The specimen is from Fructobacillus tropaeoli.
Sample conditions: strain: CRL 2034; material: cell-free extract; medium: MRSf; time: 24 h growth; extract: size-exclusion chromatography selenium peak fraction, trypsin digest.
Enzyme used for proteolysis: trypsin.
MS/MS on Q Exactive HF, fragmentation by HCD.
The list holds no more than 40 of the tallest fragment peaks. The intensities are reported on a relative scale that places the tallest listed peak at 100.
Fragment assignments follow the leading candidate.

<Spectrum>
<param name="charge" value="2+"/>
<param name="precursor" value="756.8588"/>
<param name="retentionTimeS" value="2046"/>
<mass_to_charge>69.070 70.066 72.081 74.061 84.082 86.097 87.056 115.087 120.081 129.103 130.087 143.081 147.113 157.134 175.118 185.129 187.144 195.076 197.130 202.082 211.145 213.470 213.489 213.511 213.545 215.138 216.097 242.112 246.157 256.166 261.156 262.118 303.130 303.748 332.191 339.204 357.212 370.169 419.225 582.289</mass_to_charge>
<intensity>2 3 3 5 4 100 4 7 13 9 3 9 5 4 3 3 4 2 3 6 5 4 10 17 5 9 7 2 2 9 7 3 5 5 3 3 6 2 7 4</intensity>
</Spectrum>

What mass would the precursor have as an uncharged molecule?
Taking the proton mass 1.00728 off the m/z and then multiplying by 2 gives 1511.703 Da.

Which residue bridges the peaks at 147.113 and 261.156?
Between the peaks lies a gap of 114.043, matching asparagine (N), for which the residue mass is 114.043.

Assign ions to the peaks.
147.113 -> y1 +K; 261.156 -> y2 +N; 332.191 -> y3 +A; 419.225 -> y4 +S; 582.289 -> y5 +Y; 143.081 -> b2 +AA; 256.166 -> b3 +I; 357.212 -> b4 +T; 129.103 -> y1-H2O; 130.087 -> y1-NH3; 339.204 -> b4-H2O; 115.087 -> a2; 157.134 -> int(AI-CO); 185.129 -> int(AI); 187.144 -> int(IT-CO); 197.130 -> int(IT-H2O); 202.082 -> int(NS); 215.138 -> int(IT); 216.097 -> int(TN); 303.130 -> int(TNS); 70.066 -> immonium P; 74.061 -> immonium T; 84.082 -> immonium K-NH3; 86.097 -> immonium L/I; 87.056 -> immonium N

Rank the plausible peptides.
AAITNSPEM[Oxidation]YSANK (0.90)

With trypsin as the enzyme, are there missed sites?
Missed sites: 0.